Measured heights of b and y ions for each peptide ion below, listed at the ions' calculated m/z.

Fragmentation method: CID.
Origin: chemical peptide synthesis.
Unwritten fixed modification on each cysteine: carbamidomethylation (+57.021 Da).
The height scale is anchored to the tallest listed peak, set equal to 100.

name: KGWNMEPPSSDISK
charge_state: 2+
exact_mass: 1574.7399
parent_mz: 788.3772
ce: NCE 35
ions:
  234.145: 3  # y_2
  347.229: 7  # y_3
  372.203: 2  # b_3
  462.256: 2  # y_4
  480.238: 1  # y_9 2+
  486.246: 2  # b_4
  514.237: 1  # b_9 2+
  549.288: 2  # y_5
  615.266: 2  # b_11 2+
  617.286: 5  # b_5
  636.320: 3  # y_6
  671.808: 4  # b_12 2+
  695.819: 1  # y_12 2+
  715.324: 3  # b_13 2+
  724.330: 3  # y_13 2+
  733.373: 6  # y_7
  746.329: 50  # b_6
  830.425: 100  # y_8
  843.382: 2  # b_7
  940.435: 1  # b_8
  959.468: 11  # y_9
  1027.467: 3  # b_9
  1090.509: 9  # y_10
  1114.499: 2  # b_10
  1204.551: 7  # y_11
  1229.526: 19  # b_11
  1342.610: 17  # b_12
  1390.631: 2  # y_12
  1429.642: 7  # b_13
  1447.652: 9  # y_13

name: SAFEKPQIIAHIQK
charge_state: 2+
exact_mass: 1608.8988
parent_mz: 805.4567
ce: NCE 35
ions:
  275.171: 3  # y_2
  306.145: 4  # b_3
  388.255: 4  # y_3
  394.701: 1  # b_7 2+
  435.187: 10  # b_4
  451.243: 1  # b_8 2+
  524.319: 2  # y_9 2+
  525.314: 7  # y_4
  543.303: 1  # b_10 2+
  563.282: 4  # b_5
  588.367: 14  # y_10 2+
  596.352: 12  # y_5
  611.833: 6  # b_11 2+
  652.888: 7  # y_11 2+
  660.335: 4  # b_6
  668.375: 7  # b_12 2+
  709.436: 9  # y_6
  726.422: 10  # y_12 2+
  732.404: 15  # b_13 2+
  761.941: 2  # y_13 2+
  788.394: 6  # b_7
  822.520: 3  # y_7
  901.478: 11  # b_8
  950.578: 2  # y_8
  1014.562: 9  # b_9
  1047.631: 100  # y_9
  1085.599: 8  # b_10
  1175.726: 6  # y_10
  1222.658: 10  # b_11
  1304.769: 2  # y_11
  1335.742: 14  # b_12
  1451.837: 1  # y_12
  1463.801: 1  # b_13

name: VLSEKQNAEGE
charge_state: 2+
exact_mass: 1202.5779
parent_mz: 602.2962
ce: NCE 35
ions:
  205.082: 15  # y_2
  213.160: 19  # b_2
  300.192: 3  # b_3
  334.124: 9  # y_3
  388.183: 1  # y_7 2+
  405.162: 7  # y_4
  429.234: 5  # b_4
  435.738: 1  # b_8 2+
  452.704: 1  # y_8 2+
  496.220: 27  # y_9 2+
  500.259: 19  # b_9 2+
  519.205: 9  # y_5
  528.770: 19  # b_10 2+
  552.762: 11  # y_10 2+
  557.329: 6  # b_5
  647.263: 6  # y_6
  685.388: 8  # b_6
  775.358: 16  # y_7
  799.431: 14  # b_7
  870.468: 32  # b_8
  904.401: 8  # y_8
  991.433: 100  # y_9
  999.511: 47  # b_9
  1056.532: 7  # b_10
  1104.517: 1  # y_10

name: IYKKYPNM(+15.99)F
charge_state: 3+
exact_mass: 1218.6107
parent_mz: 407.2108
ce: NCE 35
ions:
  166.086: 25  # y_1
  203.128: 1  # b_3 2+
  267.176: 1  # b_4 2+
  277.155: 14  # b_2
  313.122: 3  # y_2
  348.708: 3  # b_5 2+
  397.234: 2  # b_6 2+
  427.165: 1  # y_3
  454.255: 6  # b_7 2+
  472.239: 14  # y_7 2+
  524.217: 1  # y_4
  527.773: 100  # b_8 2+
  533.345: 1  # b_4
  553.771: 47  # y_8 2+
  687.281: 1  # y_5
  696.408: 1  # b_5
  793.461: 1  # b_6
  815.376: 1  # y_6
  907.504: 1  # b_7
  943.471: 1  # y_7

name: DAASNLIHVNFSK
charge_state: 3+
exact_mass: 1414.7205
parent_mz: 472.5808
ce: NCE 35
ions:
  147.113: 1  # y_1
  187.071: 17  # b_2
  191.110: 1  # y_3 2+
  234.145: 1  # y_2
  248.132: 1  # y_4 2+
  258.108: 6  # b_3
  297.666: 1  # y_5 2+
  345.140: 1  # b_4
  366.195: 4  # y_6 2+
  381.213: 1  # y_3
  422.737: 9  # y_7 2+
  459.183: 1  # b_5
  461.243: 25  # b_9 2+
  479.279: 1  # y_8 2+
  495.256: 1  # y_4
  518.265: 1  # b_10 2+
  536.301: 10  # y_9 2+
  572.267: 1  # b_6
  579.817: 43  # y_10 2+
  594.325: 1  # y_5
  615.336: 100  # y_11 2+
  635.315: 1  # b_12 2+
  650.854: 1  # y_12 2+
  685.352: 1  # b_7
  731.383: 1  # y_6
  822.410: 1  # b_8
  844.468: 1  # y_7
  957.552: 1  # y_8
  1071.595: 1  # y_9

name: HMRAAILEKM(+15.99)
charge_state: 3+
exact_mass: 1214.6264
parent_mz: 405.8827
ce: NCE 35
ions:
  135.057: 1  # b_2 2+
  166.053: 51  # y_1
  212.099: 1  # y_3 2+
  213.108: 6  # b_3 2+
  248.626: 2  # b_4 2+
  268.641: 13  # y_4 2+
  269.107: 13  # b_2
  284.145: 15  # b_5 2+
  294.148: 14  # y_2
  325.183: 2  # y_5 2+
  340.687: 45  # b_6 2+
  360.702: 2  # y_6 2+
  396.220: 11  # y_7 2+
  397.229: 77  # b_7 2+
  423.191: 11  # y_3
  425.208: 2  # b_3
  461.750: 100  # b_8 2+
  474.271: 13  # y_8 2+
  496.245: 3  # b_4
  525.797: 90  # b_9 2+
  536.275: 28  # y_4
  539.791: 84  # y_9 2+
  567.282: 12  # b_5
  649.359: 4  # y_5
  680.366: 23  # b_6
  720.396: 1  # y_6
  791.433: 1  # y_7
  793.450: 16  # b_7
  922.493: 26  # b_8

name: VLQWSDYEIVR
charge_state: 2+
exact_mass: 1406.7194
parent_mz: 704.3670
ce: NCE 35
ions:
  213.160: 5  # b_2
  274.187: 9  # y_2
  340.192: 1  # y_5 2+
  341.218: 27  # b_3
  387.271: 11  # y_3
  441.222: 1  # y_7 2+
  516.314: 15  # y_4
  527.298: 20  # b_4
  534.261: 1  # y_8 2+
  598.291: 97  # y_9 2+
  614.330: 8  # b_5
  654.833: 14  # y_10 2+
  679.377: 14  # y_5
  729.357: 5  # b_6
  794.404: 24  # y_6
  881.436: 70  # y_7
  892.420: 6  # b_7
  1021.463: 7  # b_8
  1067.516: 100  # y_8
  1134.547: 9  # b_9
  1195.574: 19  # y_9
  1233.615: 9  # b_10
  1308.658: 1  # y_10

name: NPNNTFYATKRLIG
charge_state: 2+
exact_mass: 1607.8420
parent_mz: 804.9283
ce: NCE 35
ions:
  302.207: 4  # y_3
  326.146: 8  # b_3
  440.189: 5  # b_4
  458.309: 12  # y_4
  461.279: 4  # y_8 2+
  541.237: 6  # b_5
  576.278: 5  # b_10 2+
  585.338: 5  # y_10 2+
  586.404: 14  # y_5
  642.359: 12  # y_11 2+
  654.328: 13  # b_11 2+
  687.451: 15  # y_6
  688.305: 12  # b_6
  699.380: 36  # y_12 2+
  710.870: 32  # b_12 2+
  747.907: 42  # y_13 2+
  758.488: 73  # y_7
  767.412: 100  # b_13 2+
  851.368: 3  # b_7
  921.552: 23  # y_8
  922.405: 13  # b_8
  1023.453: 7  # b_9
  1068.620: 19  # y_9
  1151.548: 2  # b_10
  1169.668: 12  # y_10
  1283.711: 15  # y_11
  1307.649: 1  # b_11
  1397.754: 7  # y_12
  1420.733: 2  # b_12

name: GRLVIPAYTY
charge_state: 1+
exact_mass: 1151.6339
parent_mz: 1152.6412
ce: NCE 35
ions:
  327.214: 2  # b_3
  426.282: 20  # b_4
  446.192: 8  # y_3
  517.229: 2  # y_4
  539.366: 45  # b_5
  614.282: 76  # y_5
  636.419: 4  # b_6
  707.456: 10  # b_7
  727.366: 19  # y_6
  826.435: 2  # y_7
  870.520: 38  # b_8
  939.519: 1  # y_8
  971.567: 100  # b_9
  1095.620: 9  # y_9

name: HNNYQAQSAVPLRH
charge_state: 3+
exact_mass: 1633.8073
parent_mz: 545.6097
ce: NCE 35
ions:
  156.077: 1  # y_1
  183.580: 1  # b_3 2+
  213.135: 1  # y_3 2+
  252.109: 2  # b_2
  261.661: 16  # y_4 2+
  265.111: 1  # b_4 2+
  311.195: 5  # y_5 2+
  312.178: 2  # y_2
  329.141: 5  # b_5 2+
  346.714: 2  # y_6 2+
  364.659: 13  # b_6 2+
  366.152: 2  # b_3
  390.230: 4  # y_7 2+
  425.262: 2  # y_3
  428.688: 6  # b_7 2+
  454.259: 6  # y_8 2+
  472.204: 15  # b_8 2+
  489.778: 3  # y_9 2+
  507.723: 24  # b_9 2+
  522.315: 100  # y_4
  529.215: 6  # b_4
  557.257: 4  # b_10 2+
  605.784: 1  # b_11 2+
  621.383: 23  # y_5
  635.339: 1  # y_11 2+
  657.274: 16  # b_5
  662.326: 1  # b_12 2+
  692.360: 16  # y_12 2+
  692.420: 16  # y_6
  728.311: 9  # b_6
  740.376: 16  # b_13 2+
  749.381: 9  # y_13 2+
  779.452: 13  # y_7
  856.370: 6  # b_7
  907.511: 1  # y_8
  943.402: 3  # b_8
  978.548: 1  # y_9
  1014.439: 12  # b_9
  1113.507: 5  # b_10

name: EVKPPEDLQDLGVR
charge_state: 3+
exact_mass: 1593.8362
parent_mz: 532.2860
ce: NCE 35
ions:
  166.108: 1  # y_3 2+
  175.119: 8  # y_1
  222.650: 4  # y_4 2+
  227.637: 1  # b_4 2+
  229.118: 4  # b_2
  274.187: 11  # y_2
  276.163: 1  # b_5 2+
  280.164: 5  # y_5 2+
  331.209: 91  # y_3
  340.684: 2  # b_6 2+
  344.193: 28  # y_6 2+
  357.213: 4  # b_3
  398.198: 1  # b_7 2+
  400.735: 14  # y_7 2+
  444.293: 31  # y_4
  454.740: 10  # b_8 2+
  458.248: 6  # y_8 2+
  518.769: 9  # b_9 2+
  522.770: 10  # y_9 2+
  551.319: 1  # b_5
  559.320: 100  # y_5
  571.296: 2  # y_10 2+
  576.283: 3  # b_10 2+
  619.822: 7  # y_11 2+
  632.825: 4  # b_11 2+
  661.335: 3  # b_12 2+
  680.361: 8  # b_6
  683.870: 8  # y_12 2+
  687.378: 55  # y_6
  710.870: 2  # b_13 2+
  733.404: 1  # y_13 2+
  795.388: 8  # b_7
  800.462: 2  # y_7
  908.472: 4  # b_8
  915.489: 3  # y_8
  1036.531: 1  # b_9
  1044.532: 1  # y_9
  1151.558: 1  # b_10

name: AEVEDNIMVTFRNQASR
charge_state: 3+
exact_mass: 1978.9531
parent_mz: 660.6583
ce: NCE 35
ions:
  201.087: 6  # b_2
  231.127: 1  # y_4 2+
  262.151: 1  # y_2
  288.148: 1  # y_5 2+
  300.155: 3  # b_3
  333.188: 1  # y_3
  366.199: 1  # y_6 2+
  429.198: 2  # b_4
  439.733: 2  # y_7 2+
  461.247: 1  # y_4
  490.257: 5  # y_8 2+
  539.791: 3  # y_9 2+
  544.225: 1  # b_5
  575.290: 1  # y_5
  605.311: 9  # y_10 2+
  703.343: 1  # b_12 2+
  718.875: 7  # y_12 2+
  731.391: 1  # y_6
  760.364: 1  # b_13 2+
  771.352: 1  # b_7
  776.388: 22  # y_13 2+
  824.393: 1  # b_14 2+
  840.910: 56  # y_14 2+
  859.912: 1  # b_15 2+
  878.459: 1  # y_7
  890.444: 100  # y_15 2+
  902.392: 1  # b_8
  903.428: 1  # b_16 2+
  954.965: 1  # y_16 2+
  979.507: 1  # y_8
  1001.461: 1  # b_9
  1078.575: 1  # y_9
  1102.509: 1  # b_10
  1249.577: 1  # b_11